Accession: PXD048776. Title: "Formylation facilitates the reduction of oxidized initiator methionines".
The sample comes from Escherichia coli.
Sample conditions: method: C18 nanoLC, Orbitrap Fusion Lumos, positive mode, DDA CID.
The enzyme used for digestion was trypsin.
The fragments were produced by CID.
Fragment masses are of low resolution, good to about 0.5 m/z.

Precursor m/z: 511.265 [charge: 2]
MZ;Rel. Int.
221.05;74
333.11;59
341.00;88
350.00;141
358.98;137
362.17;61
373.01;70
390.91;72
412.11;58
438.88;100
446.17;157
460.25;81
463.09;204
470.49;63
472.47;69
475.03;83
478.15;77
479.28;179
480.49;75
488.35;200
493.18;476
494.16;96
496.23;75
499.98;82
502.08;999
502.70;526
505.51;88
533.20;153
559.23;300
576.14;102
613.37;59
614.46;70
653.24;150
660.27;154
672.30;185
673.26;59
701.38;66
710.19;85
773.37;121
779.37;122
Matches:
1) M(+31.99)GEIIIDAK	90%
Mods: dioxidation on M1
Molecular formula: C43H76N10O16S
Calculated mass: 1020.5161 Da
Intensity explained: 38%
Cleavages seen: 5 of 8
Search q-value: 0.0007
Source protein: Alkyl hydroperoxide reductase subunit F (ahpF, P35340)
Residues: 467-475
Measured neutral mass: 1020.515 Da
Labelled peaks: 221.05 b2, 333.11 y3, 350.00 b3, 446.17 y4, 463.09 b4, 502.08 prec-18^2, 559.23 y5, 576.14 b5, 672.30 y6, 673.26 y6 M+1